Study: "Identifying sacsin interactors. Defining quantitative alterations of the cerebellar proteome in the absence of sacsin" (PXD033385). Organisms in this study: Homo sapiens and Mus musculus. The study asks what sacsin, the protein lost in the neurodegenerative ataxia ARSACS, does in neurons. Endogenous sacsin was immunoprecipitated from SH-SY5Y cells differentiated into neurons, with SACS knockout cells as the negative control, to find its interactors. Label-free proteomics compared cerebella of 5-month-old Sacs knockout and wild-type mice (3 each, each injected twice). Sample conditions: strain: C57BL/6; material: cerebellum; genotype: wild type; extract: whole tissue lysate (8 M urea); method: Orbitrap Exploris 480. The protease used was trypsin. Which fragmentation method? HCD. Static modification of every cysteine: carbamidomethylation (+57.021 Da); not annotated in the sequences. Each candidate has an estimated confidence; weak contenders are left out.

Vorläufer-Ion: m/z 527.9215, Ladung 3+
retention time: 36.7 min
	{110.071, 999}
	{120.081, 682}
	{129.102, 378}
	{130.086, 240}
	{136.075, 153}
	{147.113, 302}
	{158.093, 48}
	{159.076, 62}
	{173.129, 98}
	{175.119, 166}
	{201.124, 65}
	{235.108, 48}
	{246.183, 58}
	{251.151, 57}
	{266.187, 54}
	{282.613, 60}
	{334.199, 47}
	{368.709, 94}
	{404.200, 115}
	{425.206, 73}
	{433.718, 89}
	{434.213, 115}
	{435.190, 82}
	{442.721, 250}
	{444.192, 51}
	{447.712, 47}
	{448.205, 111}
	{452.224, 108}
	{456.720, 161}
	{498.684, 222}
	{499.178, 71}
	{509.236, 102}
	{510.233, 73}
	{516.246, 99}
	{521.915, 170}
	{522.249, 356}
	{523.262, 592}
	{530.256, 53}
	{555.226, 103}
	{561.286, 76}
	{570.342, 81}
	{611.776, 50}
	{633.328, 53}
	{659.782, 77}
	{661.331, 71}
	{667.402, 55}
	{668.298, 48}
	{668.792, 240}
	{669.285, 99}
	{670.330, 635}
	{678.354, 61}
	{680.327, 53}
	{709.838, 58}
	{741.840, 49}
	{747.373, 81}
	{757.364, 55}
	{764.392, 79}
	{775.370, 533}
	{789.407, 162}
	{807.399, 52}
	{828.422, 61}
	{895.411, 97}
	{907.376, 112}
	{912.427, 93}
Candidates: {"EDRFLNHFANYR": "secure, 99%"}
Modifications: none | Formula: C71H100N22O20 | Monoisotopic mass: 1580.7484 Da | Precursor error: -3.6 ppm | Matched intensity: 56% | Bonds covered: 6 of 11 | Source protein: NADH dehydrogenase [ubiquinone] 1 alpha subcomplex subunit 9, mitochondrial (Ndufa9, Q9DC69) | Species: Mus musculus
Marked peaks: 175.119 (y1); 452.224 (y3); 523.262 (y4); 670.330 (y5); 807.399 (y6); 404.200 (y6²⁺); 661.331 (b5); 775.370 (b6); 912.427 (b7); 456.720 (b7²⁺); 530.256 (b8²⁺); 158.093 (y1-NH3); 434.213 (y3-H2O); 757.364 (b6-H2O); 895.411 (b7-NH3); 447.712 (b7-H2O²⁺); 448.205 (b7-NH3²⁺); 521.915 (prec-H2O³⁺); 522.249 (prec-NH3³⁺); 110.071 (imm H); 120.081 (imm F); 136.075 (imm Y)